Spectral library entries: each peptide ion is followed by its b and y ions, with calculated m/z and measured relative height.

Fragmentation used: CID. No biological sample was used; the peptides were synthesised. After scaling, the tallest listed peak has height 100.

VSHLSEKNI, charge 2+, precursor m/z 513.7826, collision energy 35
BEGIN PEAKS
- 187.108	3 (b2)
- 246.145	14 (y2)
- 324.167	20 (b3)
- 327.166	1 (b6 2+)
- 374.240	8 (y3)
- 391.214	12 (b7 2+)
- 420.732	100 (y7 2+)
- 437.251	27 (b4)
- 448.235	66 (b8 2+)
- 464.248	17 (y8 2+)
- 503.282	9 (y4)
- 524.283	4 (b5)
- 590.314	34 (y5)
- 653.325	16 (b6)
- 703.398	18 (y6)
- 781.420	31 (b7)
- 840.457	7 (y7)
- 895.463	7 (b8)
- 927.489	2 (y8)
END PEAKS

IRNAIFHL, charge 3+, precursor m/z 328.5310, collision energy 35
BEGIN PEAKS
- 132.102	2 (y1)
- 208.618	2 (y3 2+)
- 228.140	19 (b4 2+)
- 265.160	8 (y4 2+)
- 269.161	2 (y2)
- 270.192	74 (b2)
- 284.682	35 (b5 2+)
- 300.679	3 (y5 2+)
- 357.700	1 (y6 2+)
- 384.235	7 (b3)
- 416.229	100 (y3)
- 426.746	7 (b7 2+)
- 435.751	7 (y7 2+)
- 455.272	40 (b4)
- 529.313	14 (y4)
END PEAKS

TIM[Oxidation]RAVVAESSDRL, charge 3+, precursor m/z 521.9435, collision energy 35
BEGIN PEAKS
- 215.139	6 (b2)
- 288.203	3 (y2)
- 344.694	31 (b6 2+)
- 353.672	3 (y6 2+)
- 389.190	22 (y7 2+)
- 394.228	53 (b7 2+)
- 403.230	28 (y3)
- 429.747	75 (b8 2+)
- 438.725	25 (y8 2+)
- 488.259	6 (y9 2+)
- 490.262	50 (y4)
- 494.268	56 (b9 2+)
- 537.784	16 (b10 2+)
- 577.294	100 (y5)
- 581.300	6 (b11 2+)
- 589.313	6 (b5)
- 675.346	31 (y12 2+)
- 688.381	53 (b6)
- 706.337	56 (y6)
- 716.864	84 (b13 2+)
- 777.374	44 (y7)
- 787.449	41 (b7)
- 858.487	16 (b8)
- 876.442	9 (y8)
END PEAKS

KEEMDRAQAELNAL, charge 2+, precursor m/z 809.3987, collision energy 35
BEGIN PEAKS
- 258.145	1 (b2)
- 317.182	1 (y3)
- 430.266	3 (y4)
- 530.248	3 (b9 2+)
- 559.309	4 (y5)
- 594.769	13 (b10 2+)
- 616.309	1 (y11 2+)
- 630.346	6 (y6)
- 633.255	13 (b5)
- 651.311	29 (b11 2+)
- 680.830	2 (y12 2+)
- 708.333	53 (b12 2+)
- 743.851	100 (b13 2+)
- 745.351	9 (y13 2+)
- 758.404	1 (y7)
- 789.356	5 (b6)
- 860.393	7 (b7)
- 985.543	17 (y9)
- 988.452	21 (b8)
- 1059.489	18 (b9)
- 1100.569	4 (y10)
- 1188.531	21 (b10)
- 1231.610	5 (y11)
- 1301.615	13 (b11)
- 1360.653	6 (y12)
- 1489.695	6 (y13)
END PEAKS

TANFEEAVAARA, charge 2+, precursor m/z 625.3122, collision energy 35
BEGIN PEAKS
- 246.156	9 (y2)
- 287.135	3 (b3)
- 317.193	14 (y3)
- 388.230	42 (y4)
- 434.203	8 (b4)
- 487.299	18 (y5)
- 539.270	10 (y10 2+)
- 558.336	14 (y6)
- 563.246	8 (b5)
- 574.788	4 (y11 2+)
- 580.788	100 (b11 2+)
- 687.378	19 (y7)
- 692.289	5 (b6)
- 763.326	7 (b7)
- 816.421	23 (y8)
- 862.394	20 (b8)
- 933.431	8 (b9)
- 963.489	11 (y9)
- 1004.468	10 (b10)
- 1077.532	10 (y10)
END PEAKS

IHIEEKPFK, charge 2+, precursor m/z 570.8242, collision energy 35
BEGIN PEAKS
- 251.150	56 (b2)
- 294.181	2 (y2)
- 364.234	23 (b3)
- 391.234	11 (y3)
- 493.277	7 (b4)
- 497.771	3 (b8 2+)
- 514.282	63 (y8 2+)
- 519.329	15 (y4)
- 622.320	13 (b5)
- 648.372	10 (y5)
- 750.414	7 (b6)
- 777.414	34 (y6)
- 890.498	100 (y7)
- 994.536	7 (b8)
END PEAKS